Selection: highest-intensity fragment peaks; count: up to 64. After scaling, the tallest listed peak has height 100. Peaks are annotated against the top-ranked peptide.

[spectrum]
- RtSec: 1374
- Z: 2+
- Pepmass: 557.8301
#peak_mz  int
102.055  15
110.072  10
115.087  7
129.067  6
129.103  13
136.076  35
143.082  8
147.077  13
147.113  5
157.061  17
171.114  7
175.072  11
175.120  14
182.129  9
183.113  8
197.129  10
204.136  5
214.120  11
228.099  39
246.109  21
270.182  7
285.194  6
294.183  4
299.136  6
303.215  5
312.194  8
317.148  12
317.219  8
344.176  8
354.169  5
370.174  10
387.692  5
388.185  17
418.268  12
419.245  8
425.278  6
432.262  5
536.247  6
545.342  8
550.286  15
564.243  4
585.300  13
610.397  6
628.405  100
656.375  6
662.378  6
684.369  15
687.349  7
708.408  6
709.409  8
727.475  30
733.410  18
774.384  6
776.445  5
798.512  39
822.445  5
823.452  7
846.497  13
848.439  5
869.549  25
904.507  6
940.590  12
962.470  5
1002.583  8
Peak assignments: y1 147.113; y2 204.136; y3 317.219; y4 418.268; y6 628.405; y7 727.475; y8 798.512; y9 869.549; y10 940.590; b2 175.072; b3 246.109; b4 317.148; b5 388.185; y1-18 129.103; y6-18 610.397; b2-18 157.061; b3-18 228.099; b4-18 299.136; b5-18 370.174; a2 147.077; internal-AA-28 115.087; internal-AA 143.082; internal-AV 171.114; internal-VP 197.129; internal-AAA 214.120; internal-PLT-18 294.183; internal-PLT 312.194; internal-PLTL 425.278
Candidate sequences:
1. SSAAAVPLTLGK [99%]
Chemical formula: C49H87N13O16; Mass error: +5.6 ppm; Cleavages seen: 9 of 11; Protein match: Heterodisulfide reductase subunit A (SAMN02745219_00975, A0A1M6DMM5); Location: 576-587; Precursor neutral mass: 1113.646 Da

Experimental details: Sample origin: Desulfofundulus sp. TPOSR. Sample details: strain: TPOSR (DSM 110707); genome: GCF_011393055.1; material: cells; treatment: lactate (20 mM) as electron donor; time: mid-exponential phase. The peptides come from proteins digested with trypsin. Precursors were fragmented using HCD; instrument: Orbitrap Exploris 480.